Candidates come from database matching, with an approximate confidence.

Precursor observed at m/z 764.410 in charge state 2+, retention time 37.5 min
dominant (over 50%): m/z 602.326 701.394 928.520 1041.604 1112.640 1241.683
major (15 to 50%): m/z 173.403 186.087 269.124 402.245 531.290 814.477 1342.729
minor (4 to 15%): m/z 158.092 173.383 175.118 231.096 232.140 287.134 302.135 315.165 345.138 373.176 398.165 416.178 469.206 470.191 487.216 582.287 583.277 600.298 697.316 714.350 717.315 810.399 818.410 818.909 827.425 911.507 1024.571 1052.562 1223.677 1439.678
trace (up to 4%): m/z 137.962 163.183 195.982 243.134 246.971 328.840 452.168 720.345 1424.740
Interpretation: NATEALNLVAQ(+0.98)GLGR
Assignment confidence: 99%
Chemical formula: C64H110N20O23 | Calculated monoisotopic mass: 1526.8053 Da | Matched intensity: 84% | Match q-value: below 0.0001 | Source protein: Cysteine desulfurase (sufS, A0A0D8FY97) | Species: Ferrimicrobium acidiphilum | Order not fixed by the main ion series: N1-A2, G12-L13
Ions assigned: 928.520 y9 | 1112.640 y11 | 701.394 y7 | 1041.604 y10 | 602.326 y6 | 1241.683 y12 | 814.477 y8 | 1342.729 y13 | 402.245 y4 | 186.087 b2 | 269.124 b3-18 | 531.290 y5 | 302.135 int. ATE | 827.425 b8 | 158.092 a2 | 487.216 b5 | 398.165 b4-18 | 231.096 int. TE | 469.206 b5-18 | 470.191 b5-17 | 810.399 b8-17 | 232.140 y2 | 697.316 b7-17 | 600.298 b6 | 583.277 b6-17 | 582.287 b6-18 | 175.118 y1 | 287.134 b3 | 1024.571 y10-17 | 1223.677 y12-18 | 416.178 b4

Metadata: The analysed material came from Ferrimicrobium acidiphilum DSM 19497. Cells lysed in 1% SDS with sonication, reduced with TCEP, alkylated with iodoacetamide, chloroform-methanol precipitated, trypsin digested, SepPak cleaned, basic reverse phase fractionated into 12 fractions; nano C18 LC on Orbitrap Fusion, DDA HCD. Conditions of this sample: run type: fraction series; strain: DSM 19497; material: cells; fraction: basic reverse phase fraction 11. The enzyme used for digestion was trypsin. Acquired on Orbitrap Fusion with HCD.